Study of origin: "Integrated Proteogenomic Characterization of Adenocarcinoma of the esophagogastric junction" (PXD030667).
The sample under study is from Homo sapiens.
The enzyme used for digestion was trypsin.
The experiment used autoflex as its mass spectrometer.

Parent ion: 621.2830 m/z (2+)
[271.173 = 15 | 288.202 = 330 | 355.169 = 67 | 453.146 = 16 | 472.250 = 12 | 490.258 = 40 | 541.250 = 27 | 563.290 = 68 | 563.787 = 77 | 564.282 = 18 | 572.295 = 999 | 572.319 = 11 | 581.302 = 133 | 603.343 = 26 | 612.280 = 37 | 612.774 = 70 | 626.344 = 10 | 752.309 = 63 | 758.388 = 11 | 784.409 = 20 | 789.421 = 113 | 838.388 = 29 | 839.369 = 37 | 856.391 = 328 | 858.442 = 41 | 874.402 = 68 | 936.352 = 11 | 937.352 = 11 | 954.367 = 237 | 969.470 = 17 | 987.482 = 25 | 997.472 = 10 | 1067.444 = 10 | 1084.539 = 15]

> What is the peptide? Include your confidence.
{"RES[+79.9663]WISDIR": "firm, 99%"}

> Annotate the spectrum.
288.202: y2
490.258: y4
603.343: y5
789.421: y6
453.146: b3
752.309: b5
954.367: b7
1067.444: b8
271.173: y2-NH3
472.250: y4-H2O
858.442: y7-H3PO4
987.482: y8-H3PO4
355.169: b3-H3PO4
541.250: b4-H3PO4
856.391: b7-H3PO4
936.352: b7-H2O
969.470: b8-H3PO4
572.295: precursor-H3PO4^2
612.280: precursor-H2O^2
612.774: precursor-NH3^2
937.352: b7-H2O 13C

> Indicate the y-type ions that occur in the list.
y2, y4, y5 and y6.

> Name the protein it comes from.
Coronin-7 (CORO7, P57737), residues 19 to 27.

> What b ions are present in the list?
b3, b5, b7 and b8.

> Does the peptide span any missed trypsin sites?
Cleavage did not occur after R1; the total is 1.